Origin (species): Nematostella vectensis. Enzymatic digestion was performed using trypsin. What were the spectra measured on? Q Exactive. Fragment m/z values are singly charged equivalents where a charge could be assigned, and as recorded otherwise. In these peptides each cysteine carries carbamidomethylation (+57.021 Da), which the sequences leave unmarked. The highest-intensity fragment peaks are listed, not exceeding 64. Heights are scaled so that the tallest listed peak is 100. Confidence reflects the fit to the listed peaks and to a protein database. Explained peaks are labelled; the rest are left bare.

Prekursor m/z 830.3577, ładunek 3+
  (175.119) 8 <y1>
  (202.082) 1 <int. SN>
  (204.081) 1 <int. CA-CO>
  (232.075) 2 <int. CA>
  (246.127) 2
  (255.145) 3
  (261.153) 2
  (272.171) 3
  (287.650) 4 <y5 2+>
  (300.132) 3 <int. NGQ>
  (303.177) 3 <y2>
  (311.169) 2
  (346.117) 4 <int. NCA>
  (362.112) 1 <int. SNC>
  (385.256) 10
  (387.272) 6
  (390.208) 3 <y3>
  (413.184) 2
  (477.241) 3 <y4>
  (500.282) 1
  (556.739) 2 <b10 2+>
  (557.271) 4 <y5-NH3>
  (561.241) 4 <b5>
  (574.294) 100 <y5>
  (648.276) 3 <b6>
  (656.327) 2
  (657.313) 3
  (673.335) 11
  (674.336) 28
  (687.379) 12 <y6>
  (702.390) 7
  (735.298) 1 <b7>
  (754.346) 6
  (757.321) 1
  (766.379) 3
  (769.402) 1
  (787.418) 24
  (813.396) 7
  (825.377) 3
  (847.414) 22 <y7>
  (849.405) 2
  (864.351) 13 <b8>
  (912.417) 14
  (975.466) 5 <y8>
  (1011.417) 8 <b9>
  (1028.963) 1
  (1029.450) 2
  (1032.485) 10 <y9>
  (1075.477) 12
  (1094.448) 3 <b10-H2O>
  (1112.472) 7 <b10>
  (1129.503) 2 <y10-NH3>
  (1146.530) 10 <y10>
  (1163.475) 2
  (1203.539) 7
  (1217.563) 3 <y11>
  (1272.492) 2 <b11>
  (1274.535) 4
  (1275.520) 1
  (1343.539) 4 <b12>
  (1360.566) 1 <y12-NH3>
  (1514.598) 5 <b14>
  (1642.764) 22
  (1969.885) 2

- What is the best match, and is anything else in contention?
  KSNCASSEFTCANGQCIPSSQR [99%]

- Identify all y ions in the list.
  y1, y2, y3, y4, y5, y6, y7, y8, y9, y10 and y11.

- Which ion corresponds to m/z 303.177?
  m/z 303.177 = y2; the last 2 residues (QR), charge 1+.

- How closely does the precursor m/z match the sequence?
  By calculation the m/z is 830.3583, which means an error of -0.7 ppm.

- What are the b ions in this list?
  b5, b6, b7, b8, b9, b10, b11, b12 and b14.